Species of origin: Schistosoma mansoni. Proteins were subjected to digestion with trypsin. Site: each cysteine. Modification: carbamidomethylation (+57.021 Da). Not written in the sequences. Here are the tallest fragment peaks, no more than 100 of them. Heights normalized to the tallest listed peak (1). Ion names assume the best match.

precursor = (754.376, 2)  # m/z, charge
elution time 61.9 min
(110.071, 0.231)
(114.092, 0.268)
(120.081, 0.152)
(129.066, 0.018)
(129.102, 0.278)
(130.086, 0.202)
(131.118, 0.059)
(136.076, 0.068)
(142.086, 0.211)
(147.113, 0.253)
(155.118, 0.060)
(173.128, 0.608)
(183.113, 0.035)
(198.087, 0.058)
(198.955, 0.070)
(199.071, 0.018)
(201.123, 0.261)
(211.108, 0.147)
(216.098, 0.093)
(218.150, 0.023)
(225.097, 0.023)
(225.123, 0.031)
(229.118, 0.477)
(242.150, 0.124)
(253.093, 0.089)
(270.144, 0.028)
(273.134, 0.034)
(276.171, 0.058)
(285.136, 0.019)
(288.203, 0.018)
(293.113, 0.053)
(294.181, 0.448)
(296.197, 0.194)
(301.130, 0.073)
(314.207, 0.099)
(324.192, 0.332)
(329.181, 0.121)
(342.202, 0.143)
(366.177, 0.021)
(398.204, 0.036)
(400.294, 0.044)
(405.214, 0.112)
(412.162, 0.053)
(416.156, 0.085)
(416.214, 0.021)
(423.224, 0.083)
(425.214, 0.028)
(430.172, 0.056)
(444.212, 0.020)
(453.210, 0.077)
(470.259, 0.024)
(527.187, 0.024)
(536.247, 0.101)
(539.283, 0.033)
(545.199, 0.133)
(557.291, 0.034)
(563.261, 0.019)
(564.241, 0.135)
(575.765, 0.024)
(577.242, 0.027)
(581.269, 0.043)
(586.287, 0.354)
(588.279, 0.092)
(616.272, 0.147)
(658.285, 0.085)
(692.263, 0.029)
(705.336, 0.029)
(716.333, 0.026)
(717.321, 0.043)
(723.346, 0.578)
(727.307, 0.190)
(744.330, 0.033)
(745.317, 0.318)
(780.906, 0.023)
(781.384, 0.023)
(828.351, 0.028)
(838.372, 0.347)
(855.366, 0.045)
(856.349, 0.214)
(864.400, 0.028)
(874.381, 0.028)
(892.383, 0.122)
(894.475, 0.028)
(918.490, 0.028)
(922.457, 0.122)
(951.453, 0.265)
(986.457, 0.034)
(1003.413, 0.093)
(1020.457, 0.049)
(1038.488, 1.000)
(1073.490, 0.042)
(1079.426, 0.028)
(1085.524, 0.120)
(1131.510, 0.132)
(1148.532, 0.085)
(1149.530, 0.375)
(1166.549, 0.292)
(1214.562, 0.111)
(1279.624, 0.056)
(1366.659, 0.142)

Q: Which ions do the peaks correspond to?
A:
147.113,y1 +K
294.181,y2 +F
423.224,y3 +E
586.287,y4 +Y
723.346,y5 +H
838.372,y6 +D
951.453,y7 +I
1038.488,y8 +S
1166.549,y9 +Q
1279.624,y10 +L
1366.659,y11 +S
142.086,b1 +(ac)-V
229.118,b2 +S
342.202,b3 +L
470.259,b4 +Q
557.291,b5 +S
922.457,b8 +IDH
1085.524,b9 +Y
1214.562,b10 +E
129.102,y1-H2O
130.086,y1-NH3
276.171,y2-H2O
405.214,y3-H2O
705.336,y5-H2O
1148.532,y9-H2O
1149.530,y9-NH3
211.108,b2-H2O
324.192,b3-H2O
539.283,b5-H2O
114.092,a1
201.123,a2
314.207,a3
198.087,int. QS-H2O
216.098,int. QS
225.097,int. DH-CO
242.150,int. LQ
253.093,int. DH
273.134,int. HY-CO
293.113,int. YE
301.130,int. HY
329.181,int. SLQ
366.177,int. IDH
412.162,int. HYE-H2O
416.156,int. DHY
416.214,int. SLQS
430.172,int. HYE
444.212,int. QSID
453.210,int. SIDH
545.199,int. DHYE
577.242,int. HYEF
110.071,H immonium
120.081,F immonium
136.076,Y immonium

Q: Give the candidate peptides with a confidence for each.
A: (ac)-VSLQSIDHYEFK 0.99

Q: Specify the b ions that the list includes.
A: b1, b2, b3, b4, b5, b8, b9 and b10.